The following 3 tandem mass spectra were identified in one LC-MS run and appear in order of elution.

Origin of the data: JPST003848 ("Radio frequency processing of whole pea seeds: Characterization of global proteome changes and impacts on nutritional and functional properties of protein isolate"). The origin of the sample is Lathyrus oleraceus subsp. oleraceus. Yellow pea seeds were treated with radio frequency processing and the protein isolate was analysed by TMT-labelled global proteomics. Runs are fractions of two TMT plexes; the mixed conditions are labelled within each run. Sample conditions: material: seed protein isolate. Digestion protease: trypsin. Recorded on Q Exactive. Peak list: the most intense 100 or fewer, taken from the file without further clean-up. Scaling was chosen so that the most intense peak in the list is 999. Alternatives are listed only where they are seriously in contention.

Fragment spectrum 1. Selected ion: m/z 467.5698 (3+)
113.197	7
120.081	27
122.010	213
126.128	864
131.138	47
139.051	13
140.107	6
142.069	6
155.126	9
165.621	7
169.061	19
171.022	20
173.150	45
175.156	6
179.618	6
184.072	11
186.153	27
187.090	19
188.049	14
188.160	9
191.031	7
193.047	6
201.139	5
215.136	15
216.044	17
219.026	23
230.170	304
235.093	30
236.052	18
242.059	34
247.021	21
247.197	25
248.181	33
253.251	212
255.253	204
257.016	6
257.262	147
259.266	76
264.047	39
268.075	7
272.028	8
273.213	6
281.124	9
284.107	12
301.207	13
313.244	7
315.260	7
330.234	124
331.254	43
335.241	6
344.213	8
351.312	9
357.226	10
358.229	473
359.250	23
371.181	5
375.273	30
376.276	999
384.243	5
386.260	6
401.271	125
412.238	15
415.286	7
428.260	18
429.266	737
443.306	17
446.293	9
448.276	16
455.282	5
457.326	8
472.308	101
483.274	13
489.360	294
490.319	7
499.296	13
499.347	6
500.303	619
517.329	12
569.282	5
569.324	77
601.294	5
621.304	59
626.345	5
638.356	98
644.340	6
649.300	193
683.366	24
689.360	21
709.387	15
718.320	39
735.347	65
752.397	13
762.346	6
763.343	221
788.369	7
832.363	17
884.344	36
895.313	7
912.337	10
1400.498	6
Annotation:
126.128	tag reporter
131.138	tag reporter
230.170	tag ion
236.052	internal-C[+45.9877]N-CO
264.047	internal-C[+45.9877]N
330.234	a1
358.229	b1
359.250	y1-NH3
376.276	y1
401.271	a2
412.238	b2-NH3
429.266	b2
472.308	a3
483.274	b3-NH3
489.360	y2
500.303	b3
621.304	a4
638.356	y3
649.300	b4
735.347	a5
752.397	y4
763.343	b5
884.344	a6
895.313	b6-NH3
912.337	b6
Possible sequences:
#1 [+229.1629]-QAAC[+45.9877]NC[+45.9877]LK[+229.1629] - very likely, 90%

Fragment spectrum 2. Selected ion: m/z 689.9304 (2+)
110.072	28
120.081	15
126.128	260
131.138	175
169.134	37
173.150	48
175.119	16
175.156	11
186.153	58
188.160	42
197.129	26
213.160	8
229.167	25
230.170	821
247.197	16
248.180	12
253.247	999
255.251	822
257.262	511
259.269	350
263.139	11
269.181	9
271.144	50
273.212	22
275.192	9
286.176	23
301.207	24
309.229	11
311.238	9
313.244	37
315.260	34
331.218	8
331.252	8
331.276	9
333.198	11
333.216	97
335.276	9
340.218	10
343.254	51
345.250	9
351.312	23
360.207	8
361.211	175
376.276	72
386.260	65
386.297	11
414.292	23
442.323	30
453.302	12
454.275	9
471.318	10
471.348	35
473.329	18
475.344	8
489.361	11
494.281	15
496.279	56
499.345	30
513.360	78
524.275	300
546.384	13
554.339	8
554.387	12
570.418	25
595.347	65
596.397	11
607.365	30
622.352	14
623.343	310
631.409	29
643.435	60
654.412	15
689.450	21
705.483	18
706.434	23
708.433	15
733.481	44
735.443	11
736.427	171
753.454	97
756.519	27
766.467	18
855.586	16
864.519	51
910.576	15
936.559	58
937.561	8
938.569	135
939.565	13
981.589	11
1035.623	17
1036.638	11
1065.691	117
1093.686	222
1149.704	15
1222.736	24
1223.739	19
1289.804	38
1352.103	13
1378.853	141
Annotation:
126.128	tag reporter
131.138	tag reporter
230.170	tag ion
286.176	y3
333.216	a1
361.211	b1
496.279	a2
524.275	b2
554.387	internal-K[+229.1629]PV
570.418	internal-VLK[+229.1629]
595.347	a3
623.343	b3
643.435	y4
708.433	a4
733.481	internal-YVLK[+229.1629]
736.427	b4
756.519	y5
855.586	y6
1065.691	a5
1093.686	b5
1289.804	b7
1378.853	p
Possible sequences:
#1 [+229.1629]-MYVLK[+229.1629]PVA - near certain, 99%

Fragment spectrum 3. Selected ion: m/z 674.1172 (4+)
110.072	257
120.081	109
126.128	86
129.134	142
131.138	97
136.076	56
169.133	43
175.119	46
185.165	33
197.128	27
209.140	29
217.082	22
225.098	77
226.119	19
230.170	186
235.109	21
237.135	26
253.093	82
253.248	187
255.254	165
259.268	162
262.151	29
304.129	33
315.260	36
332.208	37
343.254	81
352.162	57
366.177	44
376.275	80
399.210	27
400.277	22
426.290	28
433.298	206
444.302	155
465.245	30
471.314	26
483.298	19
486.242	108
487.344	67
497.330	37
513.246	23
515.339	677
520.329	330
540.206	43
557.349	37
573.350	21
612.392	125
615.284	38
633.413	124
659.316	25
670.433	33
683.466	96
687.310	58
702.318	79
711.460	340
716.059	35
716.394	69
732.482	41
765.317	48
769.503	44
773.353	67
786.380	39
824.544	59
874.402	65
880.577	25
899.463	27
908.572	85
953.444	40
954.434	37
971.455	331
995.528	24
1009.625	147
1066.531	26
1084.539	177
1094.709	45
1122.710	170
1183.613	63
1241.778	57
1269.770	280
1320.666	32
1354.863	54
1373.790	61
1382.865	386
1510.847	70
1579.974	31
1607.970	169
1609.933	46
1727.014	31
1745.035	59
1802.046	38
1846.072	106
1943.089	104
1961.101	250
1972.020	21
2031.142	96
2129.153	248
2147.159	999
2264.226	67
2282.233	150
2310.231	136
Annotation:
110.072	immonium H
120.081	immonium F
126.128	tag reporter
129.134	tag reporter
131.138	tag reporter
175.119	y1
230.170	tag ion
235.109	y4-NH3²⁺
262.151	y2
315.260	a1
343.254	b1
352.162	internal-DHV
366.177	internal-IDH
399.210	y3
426.290	b2-H2O
444.302	b2
465.245	internal-IDHV
486.242	y4
487.344	a3
497.330	b3-H2O
513.246	internal-FIDH
515.339	b3
612.392	b4
615.284	y5
683.466	a5
702.318	y6
711.460	b5
773.353	y7
824.544	b6
874.402	y8
953.444	y9-H2O
954.434	y9-NH3
971.455	y9
1066.531	y10-H2O
1084.539	y10
1183.613	y11
1320.666	y12
1373.790	b11
1510.847	b12
1802.046	b15-H2O
Possible sequences:
#1 [+229.1629]-LTAPVLSSFIDHVLPTASESHSR - near certain, 99%